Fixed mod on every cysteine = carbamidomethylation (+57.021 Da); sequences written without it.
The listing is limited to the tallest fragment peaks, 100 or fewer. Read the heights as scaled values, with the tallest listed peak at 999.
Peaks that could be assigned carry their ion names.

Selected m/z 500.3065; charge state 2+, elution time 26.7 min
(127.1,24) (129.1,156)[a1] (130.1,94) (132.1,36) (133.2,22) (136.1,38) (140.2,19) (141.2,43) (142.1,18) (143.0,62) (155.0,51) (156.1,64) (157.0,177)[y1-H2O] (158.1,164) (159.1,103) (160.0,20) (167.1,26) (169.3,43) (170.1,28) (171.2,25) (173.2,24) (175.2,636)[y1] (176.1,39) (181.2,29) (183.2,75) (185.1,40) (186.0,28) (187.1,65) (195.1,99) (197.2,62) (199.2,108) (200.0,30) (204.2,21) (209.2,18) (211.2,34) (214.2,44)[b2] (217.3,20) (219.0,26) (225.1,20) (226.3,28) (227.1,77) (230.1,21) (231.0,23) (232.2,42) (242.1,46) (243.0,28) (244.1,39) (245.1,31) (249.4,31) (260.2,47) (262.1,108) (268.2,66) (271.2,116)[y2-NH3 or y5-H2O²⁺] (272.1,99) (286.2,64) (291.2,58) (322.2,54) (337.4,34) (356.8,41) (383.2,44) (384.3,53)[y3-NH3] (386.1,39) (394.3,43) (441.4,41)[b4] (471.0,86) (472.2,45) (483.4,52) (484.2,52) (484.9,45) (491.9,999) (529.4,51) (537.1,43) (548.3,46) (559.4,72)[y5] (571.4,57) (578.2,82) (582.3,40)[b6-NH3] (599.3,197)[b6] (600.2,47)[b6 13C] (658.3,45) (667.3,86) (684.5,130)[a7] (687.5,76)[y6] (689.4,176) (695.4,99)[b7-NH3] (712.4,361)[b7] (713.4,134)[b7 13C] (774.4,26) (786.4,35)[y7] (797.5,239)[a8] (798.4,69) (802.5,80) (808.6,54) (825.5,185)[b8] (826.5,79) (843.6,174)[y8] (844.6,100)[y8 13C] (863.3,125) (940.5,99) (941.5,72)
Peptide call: RGVQSALLR
Confidence: firm
Calculated mass: 998.5985 Da | Intensity explained: 38% | Protein: Acetyltransferase, GNAT family (MSMEI_0973, I7FF19) | Organism: Mycolicibacterium smegmatis | Order not shown by the fragments: S5-A6

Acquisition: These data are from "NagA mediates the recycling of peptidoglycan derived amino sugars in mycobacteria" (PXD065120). The material is from Mycolicibacterium smegmatis. The sample: material: whole cells; medium: Middlebrook 7H9; time: mid-exponential phase (OD600 0.8); genotype: wild type. Proteins were digested with trypsin. The measurements were made on Orbitrap Fusion. The fragment scans are low resolution (about ±0.5 m/z).